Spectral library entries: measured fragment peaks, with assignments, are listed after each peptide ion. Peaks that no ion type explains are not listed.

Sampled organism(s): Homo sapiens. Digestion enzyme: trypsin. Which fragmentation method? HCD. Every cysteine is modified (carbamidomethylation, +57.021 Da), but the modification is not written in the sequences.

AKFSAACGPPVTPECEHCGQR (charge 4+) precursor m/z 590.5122
110.071: 92 Imm-H
120.080: 186 Imm-F
127.086: 195 int(GP-CO)
133.042: 240 Imm-C(cam)
155.081: 129 int(GP)
169.133: 337 int(PV-CO)
175.118: 105 y1
197.128: 327 int(PV)
199.107: 87 int(TP)
200.138: 99 b2
201.122: 81 int(VT)
227.103: 79 int(PE)
252.133: 49 int(GPP)
294.180: 62 int(PPV)
298.174: 321 int(PVT)
315.111: 45 int(CGP)
360.199: 94 y3
377.179: 60 int(FSAA)
391.490: 63 y9^3
395.225: 46 int(PPVT)
434.238: 44 b4
473.682: 86 y7^2
490.546: 108 y12^3
505.273: 91 b5
520.228: 173 y4
522.895: 554 y13^3
529.198: 75 y8-H2O^2
538.205: 93 y8^2
576.310: 153 b6
578.220: 50 y9-NH3^2
586.729: 1000 y9^2
628.245: 101 y10-H2O^2
637.252: 817 y10^2
657.285: 188 y5
686.788: 99 y11^2
726.305: 157 y12-H2O^2
735.312: 903 y12^2
765.370: 68 a8
783.839: 352 y13^2
786.326: 101 y6
793.362: 595 b8
812.351: 107 y14^2
946.355: 201 y7
1075.404: 101 y8
1172.452: 614 y9
1273.499: 165 y10
Estimated probability: 0.99

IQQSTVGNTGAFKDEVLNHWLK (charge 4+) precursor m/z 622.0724
101.071: 170 Imm-Q
110.071: 167 Imm-H
120.080: 249 Imm-F
129.102: 313 y1-H2O
130.085: 63 y1-NH3
147.112: 173 y1
159.091: 143 Imm-W
171.075: 184 int(ST-H2O)
189.086: 62 int(ST)
198.086: 110 int(QS-H2O)
214.154: 132 a2
216.097: 127 int(QS)
225.122: 410 b2-NH3
242.149: 1000 b2
257.123: 107 int(QQ)
260.195: 59 y2
353.181: 122 b3-NH3
370.207: 221 b3
446.274: 199 y3
641.348: 115 y10^2
697.380: 182 y5
742.712: 309 b20^3
743.046: 487 b20^3 M+1
778.907: 359 y13^2
779.407: 391 y13^2 M+1
810.453: 169 y6
829.434: 282 y14^2
886.446: 121 y15^2
886.948: 156 y15^2 M+1
906.461: 326 y16-NH3^2
909.516: 101 y7
914.968: 695 y16^2
955.999: 70 y17-NH3^2
964.498: 278 y17^2
1015.019: 175 y18^2
1153.598: 203 y9
Estimated probability: 0.99

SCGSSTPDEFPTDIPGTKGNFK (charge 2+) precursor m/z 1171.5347
129.102: 44 y1-H2O
199.108: 32 int(TP)
213.087: 76 int(PD)
248.070: 154 b2
294.182: 33 y2
305.091: 122 b3
314.134: 95 int(TPD)
342.129: 158 int(PDE)
374.112: 85 b4-H2O
384.223: 103 int(PGTK)
392.124: 107 b4
408.225: 49 y3
427.220: 52 int(PTDI)
461.145: 36 b5-H2O
461.201: 79 int(FPTD)
465.244: 116 y4
489.198: 156 int(PDEF)
555.289: 45 int(PGTKGN)
562.195: 56 b6-H2O
580.202: 33 b6
586.252: 32 int(PDEFP)
593.344: 56 y5
694.390: 34 y6
702.357: 107 y13-H2O^2
751.412: 44 y7
830.453: 60 y8-H2O
831.445: 44 y8-NH3
848.462: 1000 y8
932.465: 33 y17^2
961.546: 251 y9
1050.389: 45 b10-H2O
1076.580: 72 y10
1177.641: 36 y11
1257.661: 41 y12-NH3
1274.670: 365 y12
1421.736: 111 y13
1665.840: 34 y15
1762.861: 143 y16
Estimated probability: 0.99

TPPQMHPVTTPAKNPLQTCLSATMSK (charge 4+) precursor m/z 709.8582
101.071: 74 Imm-Q
110.071: 126 Imm-H
129.102: 330 y1-H2O
130.086: 59 y1-NH3
133.043: 58 Imm-C(cam)
147.112: 122 y1
169.133: 91 int(PV-CO)
171.112: 1000 a2
181.097: 52 b2-H2O
197.128: 53 int(PV)
199.107: 406 b2
226.118: 123 int(PQ)
234.144: 156 y2
297.192: 121 int(PAK)
339.202: 54 int(PLQ)
357.157: 59 int(PQM)
365.184: 75 y3
411.233: 64 int(PAKN)
435.718: 53 b8-H2O^2
444.723: 54 b8^2
466.228: 148 y4
494.215: 172 int(PQMH)
537.271: 72 y5
591.271: 124 int(PPQMH)
624.301: 153 y6
668.832: 106 y12^2
674.304: 64 b6-H2O
684.850: 53 b13-H2O^2
690.335: 65 int(PQMHPV)
692.323: 80 b6
737.384: 94 y7
873.946: 170 y16^2
874.442: 234 y16^2 M+1
880.110: 209 y24^3
897.414: 119 y8
924.471: 60 y17^2
974.991: 66 y18^2
998.462: 242 y9
1073.052: 157 y20^2
1109.501: 69 y10-NH3
1126.521: 193 y10
1336.659: 186 y12
1450.697: 65 y13
Estimated probability: 0.99

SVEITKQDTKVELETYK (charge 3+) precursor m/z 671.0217
101.071: 21 Imm-Q
102.055: 85 Imm-E
129.102: 409 y1-H2O
130.086: 57 y1-NH3
136.075: 191 Imm-Y
147.112: 104 y1
159.112: 1000 a2
187.107: 383 b2
215.137: 88 int(IT)
229.117: 41 int(VE)
230.148: 145 int(TK)
243.133: 25 int(EI)
310.174: 89 y2
316.148: 225 b3
344.180: 20 int(EIT)
411.221: 112 y3
473.233: 20 int(TKQD)
505.279: 24 y8^2
540.263: 47 y4
555.802: 190 y9^2
608.986: 106 y15^3
609.323: 146 y15^3 M+1
642.011: 26 y16^3
653.341: 83 y5
677.345: 24 y11^2
741.395: 99 y12^2
782.388: 197 y6
791.915: 215 y13^2
792.419: 232 y13^2 M+1
839.947: 46 y14-NH3^2
848.459: 179 y14^2
848.958: 209 y14^2 M+1
881.457: 234 y7
901.455: 151 b8
903.979: 86 y15-H2O^2
904.471: 121 y15-NH3^2
912.978: 367 y15^2
913.478: 495 y15^2 M+1
1353.687: 23 y11
Estimated probability: 0.99

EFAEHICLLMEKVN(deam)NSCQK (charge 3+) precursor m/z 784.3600
101.072: 124 Imm-Q
102.056: 157 a1
104.053: 89 Imm-M
110.072: 435 Imm-H
120.081: 681 Imm-F
129.103: 1000 y1-H2O
130.087: 140 y1-NH3
133.043: 115 Imm-C(cam)
147.113: 156 y1
201.086: 92 int(AE)
249.123: 247 a2
258.145: 116 y2-NH3
267.109: 68 int(EH)
274.121: 80 int(IC)
277.119: 81 b2
338.146: 102 int(AEH)
387.204: 70 int(ICL)
435.201: 73 y3
522.232: 66 y4
596.246: 93 b5-H2O
614.255: 77 b5
636.274: 122 y5
709.335: 93 b6-H2O
727.338: 72 b6
751.300: 190 y6
850.375: 191 y7
869.355: 84 b7-H2O
887.357: 83 b7
978.468: 105 y8
982.446: 96 b8-H2O
1000.452: 103 b8
1113.542: 59 b9
1238.548: 64 y10
Estimated probability: 0.85